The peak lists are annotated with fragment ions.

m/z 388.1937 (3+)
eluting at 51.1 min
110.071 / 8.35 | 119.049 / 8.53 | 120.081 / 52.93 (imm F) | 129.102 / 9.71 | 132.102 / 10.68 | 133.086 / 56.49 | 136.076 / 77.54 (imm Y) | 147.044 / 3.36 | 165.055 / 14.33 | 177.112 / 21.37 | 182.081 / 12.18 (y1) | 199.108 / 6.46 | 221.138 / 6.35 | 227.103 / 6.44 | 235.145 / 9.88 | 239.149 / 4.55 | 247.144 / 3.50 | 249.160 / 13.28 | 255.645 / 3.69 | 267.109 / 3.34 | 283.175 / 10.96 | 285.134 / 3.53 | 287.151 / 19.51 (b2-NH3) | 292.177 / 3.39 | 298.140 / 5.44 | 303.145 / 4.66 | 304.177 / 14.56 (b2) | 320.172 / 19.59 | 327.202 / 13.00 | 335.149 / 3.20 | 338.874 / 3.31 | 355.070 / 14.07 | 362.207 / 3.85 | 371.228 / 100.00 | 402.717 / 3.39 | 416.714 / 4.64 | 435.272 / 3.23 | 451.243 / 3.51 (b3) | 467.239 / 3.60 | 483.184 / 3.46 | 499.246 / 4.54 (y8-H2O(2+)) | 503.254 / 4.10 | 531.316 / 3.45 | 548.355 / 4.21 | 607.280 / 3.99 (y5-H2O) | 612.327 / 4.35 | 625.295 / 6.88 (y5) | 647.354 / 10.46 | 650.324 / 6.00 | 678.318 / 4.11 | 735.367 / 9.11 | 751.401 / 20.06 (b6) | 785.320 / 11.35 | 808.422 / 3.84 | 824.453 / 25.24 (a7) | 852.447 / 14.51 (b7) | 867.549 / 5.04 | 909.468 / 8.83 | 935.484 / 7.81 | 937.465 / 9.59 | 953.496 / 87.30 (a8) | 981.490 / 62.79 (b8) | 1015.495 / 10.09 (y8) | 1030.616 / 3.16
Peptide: FRFSGRTEY
Certainty: 0.99
Modified residues: none
Monoisotopic mass: 1161.5567 Da
Mass error: +2.2 ppm
Share of listed intensity explained: 46%
Backbone bonds with an ion: 7 of 8
From protein: Band 4.1-like protein 4B (EPB41L4B, Q9H329)
Neutral mass: 1161.559 Da

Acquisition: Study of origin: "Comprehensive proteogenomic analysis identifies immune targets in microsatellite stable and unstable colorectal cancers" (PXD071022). Taxonomy: Homo sapiens. Sample details: material: primary tumor tissue (large intestine); clinical group: colorectal adenocarcinoma; extract: HLA class I peptides (W6/32 immunoprecipitation). The workflow contained no protease digestion step. The instrument in this experiment was Orbitrap Ascend.